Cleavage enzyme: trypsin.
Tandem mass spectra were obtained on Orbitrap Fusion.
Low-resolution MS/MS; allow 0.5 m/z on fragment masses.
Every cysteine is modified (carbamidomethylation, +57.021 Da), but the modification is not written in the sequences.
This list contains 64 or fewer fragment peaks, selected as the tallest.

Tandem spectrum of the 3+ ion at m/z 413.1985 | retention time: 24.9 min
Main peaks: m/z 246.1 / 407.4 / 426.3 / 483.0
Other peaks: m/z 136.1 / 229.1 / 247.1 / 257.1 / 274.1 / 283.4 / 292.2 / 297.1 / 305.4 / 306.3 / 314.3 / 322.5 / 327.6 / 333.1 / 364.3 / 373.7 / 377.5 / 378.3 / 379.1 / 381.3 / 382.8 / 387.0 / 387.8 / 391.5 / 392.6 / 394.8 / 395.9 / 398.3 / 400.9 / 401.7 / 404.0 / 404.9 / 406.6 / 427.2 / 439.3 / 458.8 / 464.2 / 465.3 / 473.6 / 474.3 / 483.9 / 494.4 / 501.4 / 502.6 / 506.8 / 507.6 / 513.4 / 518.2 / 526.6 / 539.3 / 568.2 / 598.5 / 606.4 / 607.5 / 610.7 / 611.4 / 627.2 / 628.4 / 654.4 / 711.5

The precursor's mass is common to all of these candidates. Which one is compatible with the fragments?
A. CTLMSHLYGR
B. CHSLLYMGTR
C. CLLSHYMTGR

The answer is CLLSHYMTGR, option C. The b and y ions that match come to 2 for A, 9 for B and 14 for C.

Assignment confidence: 0.99
Identified fragments:
  407.4 prec-H2O 3+
  483.0 y(8) 2+
  246.1 a(2)
  426.3 y(7) 2+
  382.8 y(6) 2+
  274.1 b(2)
  464.2 y(4)
  333.1 y(3)
  627.2 y(5)
  611.4 b(5)
  539.3 y(9) 2+
  465.3 y(4) 13C
  628.4 y(5) 13C
  136.1 Y immonium